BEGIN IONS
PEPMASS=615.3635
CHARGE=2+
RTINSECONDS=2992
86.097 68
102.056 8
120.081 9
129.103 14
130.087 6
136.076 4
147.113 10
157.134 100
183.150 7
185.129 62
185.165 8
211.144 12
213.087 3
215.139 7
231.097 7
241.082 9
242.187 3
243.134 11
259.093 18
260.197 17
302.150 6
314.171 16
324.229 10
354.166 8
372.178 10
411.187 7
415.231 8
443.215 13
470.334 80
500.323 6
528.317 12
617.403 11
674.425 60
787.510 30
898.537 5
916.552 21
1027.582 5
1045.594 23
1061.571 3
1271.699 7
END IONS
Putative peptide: ALEELGFPLLK
Confidence: confident, 99%
Next best: nothing close
Precursor mass error: +4.6 ppm
Share of listed intensity explained: 93%
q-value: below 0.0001
Observed mass: 1228.712 Da
Marked peaks: 147.113 [y1+]; 260.197 [y2+]; 470.334 [y4+]; 617.403 [y5+]; 674.425 [y6+]; 787.510 [y7+]; 916.552 [y8+]; 1045.594 [y9+]; 185.129 [b2+]; 314.171 [b3+]; 443.215 [b4+]; 129.103 [y1-H2O+]; 130.087 [y1-NH3+]; 242.187 [y2-H2O+]; 898.537 [y8-H2O+]; 1027.582 [y9-H2O+]; 157.134 [a2+]; 183.150 [PL-CO internal]; 211.144 [PL internal]; 215.139 [LE-CO internal]; 231.097 [EE-CO internal]; 241.082 [EE-H2O internal]; 243.134 [LE internal]; 259.093 [EE internal]; 302.150 [GFP internal]; 324.229 [PLL internal]; 354.166 [LEE-H2O internal]; 372.178 [LEE internal]; 415.231 [LGFP internal]; 86.097 [imm(L/I)]; 102.056 [imm(E)]; 120.081 [imm(F)]

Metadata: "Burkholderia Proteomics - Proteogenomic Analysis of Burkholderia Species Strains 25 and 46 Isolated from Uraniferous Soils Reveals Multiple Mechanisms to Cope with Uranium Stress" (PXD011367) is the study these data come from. Derived from Burkholderia sp. H5.7(2011). The proteins underwent trypsin digestion. Acquisition was done on Q Exactive.